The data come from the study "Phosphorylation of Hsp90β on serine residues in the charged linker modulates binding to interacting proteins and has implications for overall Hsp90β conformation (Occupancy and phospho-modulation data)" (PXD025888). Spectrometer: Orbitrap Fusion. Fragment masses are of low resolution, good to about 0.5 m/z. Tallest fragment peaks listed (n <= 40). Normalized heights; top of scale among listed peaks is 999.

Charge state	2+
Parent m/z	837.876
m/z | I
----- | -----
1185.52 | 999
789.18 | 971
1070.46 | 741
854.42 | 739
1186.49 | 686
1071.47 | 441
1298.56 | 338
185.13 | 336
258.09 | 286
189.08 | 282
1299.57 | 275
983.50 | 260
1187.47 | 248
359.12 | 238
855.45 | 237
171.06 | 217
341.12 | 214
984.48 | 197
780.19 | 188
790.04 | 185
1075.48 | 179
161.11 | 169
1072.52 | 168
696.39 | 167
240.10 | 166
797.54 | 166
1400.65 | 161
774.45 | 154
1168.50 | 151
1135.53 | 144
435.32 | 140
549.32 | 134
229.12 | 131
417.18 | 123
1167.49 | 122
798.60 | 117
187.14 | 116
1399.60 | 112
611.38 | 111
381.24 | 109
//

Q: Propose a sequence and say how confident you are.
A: TSSTLDSEGTFNSYR[Label:13C(6)15N(4)], confident

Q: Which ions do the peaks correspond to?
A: 161.11 = a2, 171.06 = b2-H2O, 185.13 = y1, 189.08 = b2, 258.09 = b3-H2O, 359.12 = b4-H2O, 417.18 = y3-H2O, 435.32 = y3, 549.32 = y4, 696.39 = y5, 797.54 = y6, 854.42 = y7, 855.45 = y7 iso1, 983.50 = y8, 984.48 = y8 iso1, 1070.46 = y9, 1071.47 = y9 iso1, 1167.49 = y10-H2O, 1168.50 = y10-NH3, 1185.52 = y10, 1186.49 = y10 iso1, 1298.56 = y11, 1299.57 = y11 iso1, 1399.60 = y12

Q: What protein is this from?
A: TBC1 domain family member 5 (TBC1D5, Q92609), residues 42 to 56.

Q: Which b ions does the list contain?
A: b2.

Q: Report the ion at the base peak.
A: The peak at m/z 1185.52 is assigned to y10, which represents the last 10 residues (DSEGTFNSYR), charge 1+.

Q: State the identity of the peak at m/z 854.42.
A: m/z 854.42 is identified as y7, representing the last 7 residues (GTFNSYR), charge 1+.